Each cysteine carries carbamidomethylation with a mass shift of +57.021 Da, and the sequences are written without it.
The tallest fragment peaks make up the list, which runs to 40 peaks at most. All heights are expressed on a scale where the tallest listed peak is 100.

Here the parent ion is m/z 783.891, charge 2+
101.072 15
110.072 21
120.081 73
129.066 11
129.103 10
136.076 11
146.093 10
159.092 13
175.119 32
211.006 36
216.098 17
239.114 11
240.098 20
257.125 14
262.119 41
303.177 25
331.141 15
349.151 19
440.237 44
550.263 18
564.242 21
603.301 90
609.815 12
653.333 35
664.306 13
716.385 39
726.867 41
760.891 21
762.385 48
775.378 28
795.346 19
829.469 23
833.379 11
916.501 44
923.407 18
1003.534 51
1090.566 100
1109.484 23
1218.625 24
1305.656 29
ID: [Carbamyl]-AFSQSSSLIYHQR (very strong, 99%)
Mods: carbamylation on the N-terminus | Chemical formula: C68H103N21O22 | Calculated mass: 1565.7587 Da | Matched intensity: 75% | Bond coverage: 12 of 12 | Protein match: Zinc finger protein 7 (ZNF7, P17097) | Neutral mass: 1565.767 Da | Order not fixed by the main ion series: none
Fragment assignments: 101.072: imm(Q); 110.072: imm(H); 120.081: imm(F); 136.076: imm(Y); 175.119: y1+; 216.098: int SQ; 262.119: b2+; 303.177: y2+; 331.141: b3-H2O+; 349.151: b3+; 440.237: y3+; 564.242: b5+; 603.301: y4+; 609.815: y10++; 653.333: y11++; 716.385: y5+; 726.867: y12++; 775.378: precursor-NH3++; 829.469: y6+; 833.379: b8-H2O+; 916.501: y7+; 1003.534: y8+; 1090.566: y9+; 1218.625: y10+; 1305.656: y11+

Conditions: Sample origin: Homo sapiens. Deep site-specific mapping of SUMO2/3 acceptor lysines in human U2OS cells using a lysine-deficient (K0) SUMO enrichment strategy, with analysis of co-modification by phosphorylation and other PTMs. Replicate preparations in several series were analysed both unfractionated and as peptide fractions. Recorded for this sample: strain: U2OS; material: cells; method: Q Exactive HF; fraction: F5. Cleaved with trypsin. MS/MS fragmentation: HCD.